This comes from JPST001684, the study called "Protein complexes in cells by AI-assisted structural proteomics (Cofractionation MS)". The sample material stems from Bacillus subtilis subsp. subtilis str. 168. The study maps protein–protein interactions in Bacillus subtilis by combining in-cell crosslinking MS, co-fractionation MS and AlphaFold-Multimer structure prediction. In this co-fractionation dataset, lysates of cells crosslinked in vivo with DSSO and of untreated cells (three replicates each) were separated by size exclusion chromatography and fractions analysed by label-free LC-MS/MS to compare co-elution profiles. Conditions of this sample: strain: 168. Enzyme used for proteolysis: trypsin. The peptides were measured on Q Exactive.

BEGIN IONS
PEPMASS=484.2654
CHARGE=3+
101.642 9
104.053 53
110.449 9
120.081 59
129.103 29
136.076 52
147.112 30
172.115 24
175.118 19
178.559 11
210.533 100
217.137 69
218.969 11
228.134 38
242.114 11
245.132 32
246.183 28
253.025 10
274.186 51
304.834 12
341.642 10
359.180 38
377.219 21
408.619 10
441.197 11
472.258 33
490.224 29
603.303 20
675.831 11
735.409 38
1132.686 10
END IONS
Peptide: MILNMISTAVMVK, secure
Calculated monoisotopic mass: 1449.7758 Da
Bond coverage: 7 of 12
Measured neutral mass: 1449.774 Da
Peak labels: imm M = 104.053 | y1-H2O+ = 129.103 | y1+ = 147.112 | a2+ = 217.137 | b2+ = 245.132 | y2+ = 246.183 | y3+ = 377.219 | b4+ = 472.258 | b5+ = 603.303 | y7+ = 735.409